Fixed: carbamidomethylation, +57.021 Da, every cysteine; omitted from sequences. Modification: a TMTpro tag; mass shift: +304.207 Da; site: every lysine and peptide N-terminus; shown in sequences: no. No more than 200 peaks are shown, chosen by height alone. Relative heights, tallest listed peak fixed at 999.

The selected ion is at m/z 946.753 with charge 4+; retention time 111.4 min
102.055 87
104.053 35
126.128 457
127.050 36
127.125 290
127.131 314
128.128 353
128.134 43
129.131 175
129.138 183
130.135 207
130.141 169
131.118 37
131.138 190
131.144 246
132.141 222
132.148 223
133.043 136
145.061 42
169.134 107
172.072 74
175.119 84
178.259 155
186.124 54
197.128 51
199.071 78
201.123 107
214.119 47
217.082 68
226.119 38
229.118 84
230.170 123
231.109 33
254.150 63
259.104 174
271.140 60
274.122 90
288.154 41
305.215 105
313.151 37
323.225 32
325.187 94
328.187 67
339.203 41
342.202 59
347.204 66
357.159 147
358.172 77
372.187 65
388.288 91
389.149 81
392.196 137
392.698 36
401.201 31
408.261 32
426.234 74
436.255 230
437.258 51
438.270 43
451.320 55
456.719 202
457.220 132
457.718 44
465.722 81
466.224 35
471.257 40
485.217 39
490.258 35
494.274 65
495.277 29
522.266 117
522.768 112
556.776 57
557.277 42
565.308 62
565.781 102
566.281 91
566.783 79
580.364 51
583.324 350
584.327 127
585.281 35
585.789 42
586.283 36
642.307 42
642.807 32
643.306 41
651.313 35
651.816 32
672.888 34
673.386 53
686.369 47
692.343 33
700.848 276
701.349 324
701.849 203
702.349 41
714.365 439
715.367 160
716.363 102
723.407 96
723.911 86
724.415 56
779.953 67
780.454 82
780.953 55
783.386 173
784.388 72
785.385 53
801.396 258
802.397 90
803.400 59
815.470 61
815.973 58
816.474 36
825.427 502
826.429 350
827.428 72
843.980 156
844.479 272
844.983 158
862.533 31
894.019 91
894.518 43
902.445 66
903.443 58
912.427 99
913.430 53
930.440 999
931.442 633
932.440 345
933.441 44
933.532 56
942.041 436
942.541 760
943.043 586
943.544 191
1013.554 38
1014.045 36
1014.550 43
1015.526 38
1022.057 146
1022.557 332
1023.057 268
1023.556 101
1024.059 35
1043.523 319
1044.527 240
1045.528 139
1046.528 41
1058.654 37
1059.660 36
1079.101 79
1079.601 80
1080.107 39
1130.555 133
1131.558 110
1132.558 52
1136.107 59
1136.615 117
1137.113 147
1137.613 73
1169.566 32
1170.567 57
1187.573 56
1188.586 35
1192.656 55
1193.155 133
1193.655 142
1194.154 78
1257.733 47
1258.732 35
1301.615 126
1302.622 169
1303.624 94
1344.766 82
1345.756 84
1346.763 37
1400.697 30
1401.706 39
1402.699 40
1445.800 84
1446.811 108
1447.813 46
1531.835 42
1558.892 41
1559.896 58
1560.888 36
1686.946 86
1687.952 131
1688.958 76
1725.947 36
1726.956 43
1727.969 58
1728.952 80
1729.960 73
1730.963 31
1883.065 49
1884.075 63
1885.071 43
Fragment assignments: y1 +R 175.119, y3 +TA 347.204, y4 +F 494.274, y5 +A 565.308, y7 +PY 825.427, y8 +K 1257.733, y9 +S 1344.766, y9++ 672.888, y10 +T 1445.800, y10++ 723.407, y11 +L 1558.892, y11++ 779.953, y12++ +A 815.470, y13 +G 1686.946, y13++ 843.980, y15 +PV 1883.065, y15++ 942.041, y16++ +C 1022.057, y18++ +DI 1136.107, y19++ +I 1192.656, b1 +M 436.255, b2 +F 583.324, b3 +M 714.365, b4 +S 801.396, b5 +E 930.440, b6 +L 1043.523, b7 +S 1130.555, b8 +G 1187.573, b9 +N 1301.615, b10 +V 1400.697, y15-NH3++ 933.532, b4-H2O 783.386, b5-H2O 912.427, b8-H2O 1169.566, a1 408.261, a3 686.369, a5 902.445, a6 1015.526, int(SG-H2O) 127.050, int(SG) 145.061, int(PV-CO) 169.134, int(GN) 172.072, int(NV-CO) 186.124, int(PV) 197.128, int(SE-H2O) 199.071, int(LS) 201.123, int(NV) 214.119, int(SE) 217.082, int(ID) 229.118, int(PVG) 254.150, int(SGN) 259.104, int(GNV) 271.140, int(IC) 274.122, int(PVGA) 325.187, int(VID) 328.187, int(IDI) 342.202, int(CPV) 357.159, int(SGNV) 358.172, int(LSGN) 372.187, int(DIC) 389.149, int(PVGAL) 438.270, int(PYAFTA) 651.313, int(SKPY) 780.454, Imm-E 102.055, Imm-M 104.053, Imm-C(cam) 133.043, tag ion 305.215, reporter ion 126.128, reporter ion 127.125, reporter ion 127.131, reporter ion 128.128, reporter ion 128.134, reporter ion 129.131, reporter ion 129.138, reporter ion 130.135, reporter ion 130.141, reporter ion 131.138, reporter ion 131.144, reporter ion 132.141, reporter ion 132.148, b1 iso1 437.258, y4 iso1 495.277, b2 iso1 584.327, y9++ iso1 673.386, b3 iso1 715.367, y10++ iso1 723.911, y10++ iso2 724.415, b4-H2O iso1 784.388, b4-H2O iso2 785.385, b4 iso1 802.397, b4 iso2 803.400, y12++ iso1 815.973, y12++ iso2 816.474, y7 iso1 826.429, y7 iso2 827.428, y13++ iso1 844.479, y13++ iso2 844.983, a5 iso1 903.443, b5-H2O iso1 913.430, b5 iso1 931.442, b5 iso2 932.440, b5 iso3 933.441, y15++ iso1 942.541, y15++ iso2 943.043, y15++ iso3 943.544, y16++ iso1 1022.557, y16++ iso2 1023.057, y16++ iso3 1023.556, b6 iso1 1044.527, b6 iso2 1045.528, b6 iso3 1046.528, b7 iso1 1131.558, b7 iso2 1132.558, y18++ iso1 1136.615, y18++ iso2 1137.113, y18++ iso3 1137.613, b8 iso1 1188.586, y19++ iso1 1193.155, y19++ iso2 1193.655, y19++ iso3 1194.154, y8 iso1 1258.732, b9 iso1 1302.622, b9 iso2 1303.624, b10 iso1 1401.706, b10 iso2 1402.699, y10 iso1 1446.811, y10 iso2 1447.813, y11 iso1 1559.896, y11 iso2 1560.888, y13 iso1 1687.952, y13 iso2 1688.958, y15 iso1 1884.075, y15 iso2 1885.071
Possible peptides:
* MFMSELSGNVIDICPVGALTSKPYAFTAR: 0.99
Formula: C157[13C]14H273N37[15N]4O48S3
Explained intensity: 80%
Backbone bonds with an ion: 24 of 28
Organism: Mus musculus
Precursor neutral mass: 3782.983 Da
Residues whose order the peaks leave open: D12-I13, P15-V16, P23-Y24, T27-A28

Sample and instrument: organism=Mus musculus. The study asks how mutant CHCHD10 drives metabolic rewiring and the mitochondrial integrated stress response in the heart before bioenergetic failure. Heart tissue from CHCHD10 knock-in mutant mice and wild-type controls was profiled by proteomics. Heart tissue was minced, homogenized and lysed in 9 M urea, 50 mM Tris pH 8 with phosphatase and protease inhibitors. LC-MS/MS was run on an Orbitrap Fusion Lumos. Sample conditions: material: heart. The digestion used trypsin. Mass spectrometer: Orbitrap Fusion Lumos. Fragmentation method: HCD.